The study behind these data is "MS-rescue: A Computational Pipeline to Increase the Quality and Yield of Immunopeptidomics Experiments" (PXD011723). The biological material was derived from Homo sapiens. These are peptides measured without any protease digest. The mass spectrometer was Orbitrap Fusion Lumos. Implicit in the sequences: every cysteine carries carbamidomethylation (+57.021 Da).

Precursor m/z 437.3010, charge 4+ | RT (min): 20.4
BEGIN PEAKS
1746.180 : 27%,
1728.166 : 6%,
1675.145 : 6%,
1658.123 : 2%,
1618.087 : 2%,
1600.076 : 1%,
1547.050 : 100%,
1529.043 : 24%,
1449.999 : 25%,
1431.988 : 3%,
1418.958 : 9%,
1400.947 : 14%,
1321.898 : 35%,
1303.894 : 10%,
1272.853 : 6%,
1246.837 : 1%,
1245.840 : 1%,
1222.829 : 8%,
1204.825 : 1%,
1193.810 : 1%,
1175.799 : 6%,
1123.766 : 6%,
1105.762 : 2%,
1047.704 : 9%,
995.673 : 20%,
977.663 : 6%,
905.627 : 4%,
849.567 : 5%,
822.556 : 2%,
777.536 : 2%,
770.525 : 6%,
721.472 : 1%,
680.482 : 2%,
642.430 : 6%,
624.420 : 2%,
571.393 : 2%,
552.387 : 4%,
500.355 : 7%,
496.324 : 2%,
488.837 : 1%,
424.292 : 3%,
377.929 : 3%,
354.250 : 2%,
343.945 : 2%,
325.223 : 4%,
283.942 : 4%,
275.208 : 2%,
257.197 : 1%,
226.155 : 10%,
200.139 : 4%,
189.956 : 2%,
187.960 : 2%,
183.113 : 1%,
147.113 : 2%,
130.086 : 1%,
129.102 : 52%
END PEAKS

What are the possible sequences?
AKPKVVKPKKAAPKKK 99%

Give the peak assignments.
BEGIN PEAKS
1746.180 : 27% p,
1728.166 : 6% n/a,
1675.145 : 6% y15,
1658.123 : 2% y15-NH3,
1618.087 : 2% n/a,
1600.076 : 1% b15,
1547.050 : 100% y14,
1529.043 : 24% n/a,
1449.999 : 25% y13,
1431.988 : 3% n/a,
1418.958 : 9% n/a,
1400.947 : 14% n/a,
1321.898 : 35% y12,
1303.894 : 10% n/a,
1272.853 : 6% n/a,
1246.837 : 1% b12,
1245.840 : 1% n/a,
1222.829 : 8% y11,
1204.825 : 1% n/a,
1193.810 : 1% n/a,
1175.799 : 6% b11,
1123.766 : 6% y10,
1105.762 : 2% n/a,
1047.704 : 9% n/a,
995.673 : 20% y9,
977.663 : 6% n/a,
905.627 : 4% n/a,
849.567 : 5% n/a,
822.556 : 2% n/a,
777.536 : 2% n/a,
770.525 : 6% y7,
721.472 : 1% n/a,
680.482 : 2% n/a,
642.430 : 6% y6,
624.420 : 2% n/a,
571.393 : 2% y5,
552.387 : 4% internal-PKVVK,
500.355 : 7% y4,
496.324 : 2% internal-PKKAA,
488.837 : 1% b9^2+,
424.292 : 3% internal-PKVV,
377.929 : 3% n/a,
354.250 : 2% internal-KPK,
343.945 : 2% n/a,
325.223 : 4% internal-PKV,
283.942 : 4% n/a,
275.208 : 2% y2,
257.197 : 1% y2-H2O,
226.155 : 10% internal-KP,
200.139 : 4% b2,
189.956 : 2% n/a,
187.960 : 2% n/a,
183.113 : 1% b2-NH3,
147.113 : 2% y1,
130.086 : 1% y1-NH3,
129.102 : 52% y1-H2O
END PEAKS

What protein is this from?
Histone H1.2 (H1-2, P16403), residues 198 to 213.

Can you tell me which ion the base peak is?
You are looking at y14 at m/z 1547.050, which corresponds to the last 14 residues (PKVVKPKKAAPKKK), charge 1+.

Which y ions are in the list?
y1, y2, y4, y5, y6, y7, y9, y10, y11, y12, y13, y14 and y15.